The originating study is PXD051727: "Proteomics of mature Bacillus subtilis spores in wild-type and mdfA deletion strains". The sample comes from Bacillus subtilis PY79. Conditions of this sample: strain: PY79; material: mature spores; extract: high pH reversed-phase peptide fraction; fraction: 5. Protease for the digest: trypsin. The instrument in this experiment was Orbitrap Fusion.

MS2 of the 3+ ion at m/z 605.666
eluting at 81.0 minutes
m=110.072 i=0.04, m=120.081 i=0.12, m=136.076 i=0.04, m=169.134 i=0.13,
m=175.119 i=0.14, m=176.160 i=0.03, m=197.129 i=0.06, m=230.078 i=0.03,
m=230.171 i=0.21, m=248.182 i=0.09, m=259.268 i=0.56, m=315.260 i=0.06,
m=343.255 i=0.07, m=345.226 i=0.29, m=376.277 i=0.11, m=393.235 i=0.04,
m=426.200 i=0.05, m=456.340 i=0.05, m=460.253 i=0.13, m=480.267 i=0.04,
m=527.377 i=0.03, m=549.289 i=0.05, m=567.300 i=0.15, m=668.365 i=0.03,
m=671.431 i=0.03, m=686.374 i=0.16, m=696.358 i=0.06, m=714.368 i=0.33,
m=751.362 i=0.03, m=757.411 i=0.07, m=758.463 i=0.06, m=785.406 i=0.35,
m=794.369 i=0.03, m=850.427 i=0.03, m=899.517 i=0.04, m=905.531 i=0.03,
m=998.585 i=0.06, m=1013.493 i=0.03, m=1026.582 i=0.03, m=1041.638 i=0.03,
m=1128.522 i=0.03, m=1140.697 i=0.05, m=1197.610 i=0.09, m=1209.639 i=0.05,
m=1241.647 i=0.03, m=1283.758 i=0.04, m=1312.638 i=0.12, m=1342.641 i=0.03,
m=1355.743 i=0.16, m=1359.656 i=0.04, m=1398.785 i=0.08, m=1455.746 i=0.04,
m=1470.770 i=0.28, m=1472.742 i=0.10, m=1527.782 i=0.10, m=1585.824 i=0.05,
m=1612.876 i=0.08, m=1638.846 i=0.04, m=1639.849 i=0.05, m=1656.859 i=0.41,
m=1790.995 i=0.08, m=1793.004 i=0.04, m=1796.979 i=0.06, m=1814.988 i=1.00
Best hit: (tmt)-LIASGSFVITDDGIR, carrying a sodium ion in place of a proton (+21.982 Da) at an undetermined site
Assignment confidence: 90%
Protein: Uncharacterized protein YitL (yitL, O06747)
Species: Bacillus subtilis
Neutral mass: 1813.976 Da
What each peak is:
m=110.072 i=0.04 = n/a, m=120.081 i=0.12 = imm F, m=136.076 i=0.04 = n/a, m=169.134 i=0.13 = n/a,
m=175.119 i=0.14 = y1+, m=176.160 i=0.03 = n/a, m=197.129 i=0.06 = n/a, m=230.078 i=0.03 = n/a,
m=230.171 i=0.21 = tag ion, m=248.182 i=0.09 = n/a, m=259.268 i=0.56 = n/a, m=315.260 i=0.06 = a1+,
m=343.255 i=0.07 = b1+, m=345.226 i=0.29 = y3+, m=376.277 i=0.11 = n/a, m=393.235 i=0.04 = n/a,
m=426.200 i=0.05 = n/a, m=456.340 i=0.05 = b2+, m=460.253 i=0.13 = y4+, m=480.267 i=0.04 = n/a,
m=527.377 i=0.03 = b3+, m=549.289 i=0.05 = n/a, m=567.300 i=0.15 = n/a, m=668.365 i=0.03 = n/a,
m=671.431 i=0.03 = b5+, m=686.374 i=0.16 = n/a, m=696.358 i=0.06 = n/a, m=714.368 i=0.33 = n/a,
m=751.362 i=0.03 = n/a, m=757.411 i=0.07 = n/a, m=758.463 i=0.06 = b6+, m=785.406 i=0.35 = n/a,
m=794.369 i=0.03 = y7-NH3+, m=850.427 i=0.03 = n/a, m=899.517 i=0.04 = n/a, m=905.531 i=0.03 = b7+,
m=998.585 i=0.06 = n/a, m=1013.493 i=0.03 = n/a, m=1026.582 i=0.03 = n/a, m=1041.638 i=0.03 = n/a,
m=1128.522 i=0.03 = n/a, m=1140.697 i=0.05 = n/a, m=1197.610 i=0.09 = n/a, m=1209.639 i=0.05 = n/a,
m=1241.647 i=0.03 = n/a, m=1283.758 i=0.04 = n/a, m=1312.638 i=0.12 = n/a, m=1342.641 i=0.03 = y13-NH3+,
m=1355.743 i=0.16 = b11+, m=1359.656 i=0.04 = y13+, m=1398.785 i=0.08 = n/a, m=1455.746 i=0.04 = n/a,
m=1470.770 i=0.28 = b12+, m=1472.742 i=0.10 = y14+, m=1527.782 i=0.10 = b13+, m=1585.824 i=0.05 = n/a,
m=1612.876 i=0.08 = n/a, m=1638.846 i=0.04 = n/a, m=1639.849 i=0.05 = n/a, m=1656.859 i=0.41 = n/a,
m=1790.995 i=0.08 = n/a, m=1793.004 i=0.04 = n/a, m=1796.979 i=0.06 = n/a, m=1814.988 i=1.00 = p+